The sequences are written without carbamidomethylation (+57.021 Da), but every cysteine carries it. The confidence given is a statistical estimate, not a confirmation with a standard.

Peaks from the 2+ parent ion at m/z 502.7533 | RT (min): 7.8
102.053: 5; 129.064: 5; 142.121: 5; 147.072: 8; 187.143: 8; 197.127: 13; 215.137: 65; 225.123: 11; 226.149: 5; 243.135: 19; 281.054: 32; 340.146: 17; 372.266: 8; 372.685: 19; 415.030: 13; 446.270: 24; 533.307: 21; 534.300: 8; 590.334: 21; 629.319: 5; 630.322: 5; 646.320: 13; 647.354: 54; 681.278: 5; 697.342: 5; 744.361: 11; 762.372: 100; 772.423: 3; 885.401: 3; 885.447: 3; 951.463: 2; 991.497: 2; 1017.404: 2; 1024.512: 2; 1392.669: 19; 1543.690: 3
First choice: EIDGGSGTLR
Probability: 99%
Modified residues: none; Theoretical neutral mass: 1003.4934 Da; Share of listed intensity explained: 68%; Precursor neutral mass: 1003.492 Da
Peak annotations: {"102.053": "a1", "215.137": "a2", "225.123": "b2-H2O", "243.135": "b2", "340.146": "b3-H2O", "372.685": "y8-H2O 2+", "446.270": "y4", "533.307": "y5", "590.334": "y6", "630.322": "y7-NH3", "647.354": "y7", "744.361": "y8-H2O", "762.372": "y8"}

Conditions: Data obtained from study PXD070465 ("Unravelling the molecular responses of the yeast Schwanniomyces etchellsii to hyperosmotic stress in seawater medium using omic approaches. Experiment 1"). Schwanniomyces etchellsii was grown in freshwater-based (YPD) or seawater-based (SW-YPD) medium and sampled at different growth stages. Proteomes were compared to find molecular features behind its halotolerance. Digested with trypsin. Measurements were performed with TripleTOF 6600+ as the instrument.